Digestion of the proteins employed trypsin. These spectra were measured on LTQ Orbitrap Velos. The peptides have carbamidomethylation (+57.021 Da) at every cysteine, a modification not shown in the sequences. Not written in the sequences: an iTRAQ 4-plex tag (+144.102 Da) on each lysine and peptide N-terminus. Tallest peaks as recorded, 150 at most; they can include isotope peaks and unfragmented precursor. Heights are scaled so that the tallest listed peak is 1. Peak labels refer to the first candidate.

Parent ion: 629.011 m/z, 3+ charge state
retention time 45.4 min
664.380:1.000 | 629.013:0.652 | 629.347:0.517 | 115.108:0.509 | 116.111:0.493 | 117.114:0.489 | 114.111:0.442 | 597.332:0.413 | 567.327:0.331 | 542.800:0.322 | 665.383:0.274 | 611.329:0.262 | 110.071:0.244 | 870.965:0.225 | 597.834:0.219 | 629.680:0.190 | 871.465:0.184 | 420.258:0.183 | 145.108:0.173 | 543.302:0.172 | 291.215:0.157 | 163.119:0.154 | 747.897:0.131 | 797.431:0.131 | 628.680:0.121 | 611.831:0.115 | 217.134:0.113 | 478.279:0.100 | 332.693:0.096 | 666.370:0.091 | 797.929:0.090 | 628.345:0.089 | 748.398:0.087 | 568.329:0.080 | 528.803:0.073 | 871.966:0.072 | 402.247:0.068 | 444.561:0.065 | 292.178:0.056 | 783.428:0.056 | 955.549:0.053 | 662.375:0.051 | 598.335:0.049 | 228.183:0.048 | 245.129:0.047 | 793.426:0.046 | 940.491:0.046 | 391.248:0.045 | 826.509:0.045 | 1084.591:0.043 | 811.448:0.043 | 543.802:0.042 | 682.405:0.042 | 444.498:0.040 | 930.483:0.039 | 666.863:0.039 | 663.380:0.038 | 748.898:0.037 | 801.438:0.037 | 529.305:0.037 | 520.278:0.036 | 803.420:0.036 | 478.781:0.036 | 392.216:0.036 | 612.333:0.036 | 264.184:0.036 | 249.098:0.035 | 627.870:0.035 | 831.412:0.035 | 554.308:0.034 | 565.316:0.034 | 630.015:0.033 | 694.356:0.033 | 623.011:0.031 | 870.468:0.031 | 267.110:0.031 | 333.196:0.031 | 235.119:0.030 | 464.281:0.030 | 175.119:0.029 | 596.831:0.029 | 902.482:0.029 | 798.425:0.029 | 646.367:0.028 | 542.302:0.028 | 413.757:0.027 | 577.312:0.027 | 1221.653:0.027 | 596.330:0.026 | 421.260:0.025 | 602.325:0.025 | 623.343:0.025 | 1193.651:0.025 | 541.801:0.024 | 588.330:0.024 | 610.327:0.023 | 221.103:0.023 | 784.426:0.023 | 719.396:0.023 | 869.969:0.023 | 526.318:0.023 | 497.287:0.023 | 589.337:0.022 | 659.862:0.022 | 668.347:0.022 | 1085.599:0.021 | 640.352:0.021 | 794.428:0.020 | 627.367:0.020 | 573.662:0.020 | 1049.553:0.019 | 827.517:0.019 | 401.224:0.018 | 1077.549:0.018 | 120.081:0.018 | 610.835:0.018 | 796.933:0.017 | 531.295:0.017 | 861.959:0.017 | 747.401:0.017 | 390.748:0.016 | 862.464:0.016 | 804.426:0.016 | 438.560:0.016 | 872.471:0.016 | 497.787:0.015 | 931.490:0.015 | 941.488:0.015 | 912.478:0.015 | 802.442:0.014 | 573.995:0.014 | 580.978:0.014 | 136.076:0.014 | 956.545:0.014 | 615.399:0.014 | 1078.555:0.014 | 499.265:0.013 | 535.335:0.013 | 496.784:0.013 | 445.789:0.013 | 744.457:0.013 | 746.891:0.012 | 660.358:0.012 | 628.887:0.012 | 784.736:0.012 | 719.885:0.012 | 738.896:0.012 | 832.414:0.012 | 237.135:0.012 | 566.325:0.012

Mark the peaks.
ion	m/z
y1	291.215
y2	420.258
y3	567.327
y4	664.380
y4++	332.693
y5	801.438
y5++	401.224
y6	930.483
y8++	666.370
y9++	747.897
y10++	797.431
b1	292.178
b2	391.248
b3	554.308
b4	826.509
b4++	413.757
b5	955.549
b5++	478.279
b6	1084.591
b6++	542.800
b7	1221.653
b7++	611.329
b8++	659.862
y2-H2O	402.247
y4-H2O	646.367
y5-H2O	783.428
y5-H2O++	392.216
y6-H2O	912.478
y9-H2O++	738.896
b7-H2O++	602.325
a1	264.184
a3	526.318
a7	1193.651
prec-H2O+++	623.011
prec+++	629.013
int(PF-CO)	217.134
int(HP)	235.119
int(PF)	245.129
int(EH-H2O)	249.098
int(EH)	267.110
int(VYK)	535.335
int(KEEH)	668.347
int(YKEE)	694.356
H immonium	110.071
F immonium	120.081
Y immonium	136.076
reporter	114.111
reporter	115.108
reporter	116.111
reporter	117.114
y4++ M+1	333.196
y2 M+1	421.260
b5++ M+1	478.781
b6++ M+1	543.302
b6++ M+2	543.802
y3 M+1	568.329
b7++ M+1	611.831
b7++ M+2	612.333
prec-H2O+++ M+1	623.343
prec+++ M+1	629.347
prec+++ M+2	629.680
prec+++ M+3	630.015
b8++ M+1	660.358
y4 M+1	665.383
y9++ M+1	748.398
y9++ M+2	748.898
y5-H2O M+1	784.426
y10++ M+1	797.929
y10++ M+2	798.425
y5 M+1	802.442
b4 M+1	827.517
y6 M+1	931.490
b5 M+1	956.545
b6 M+1	1085.599

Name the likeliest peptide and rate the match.
FVYKEEHPFEK (confidence 0.99)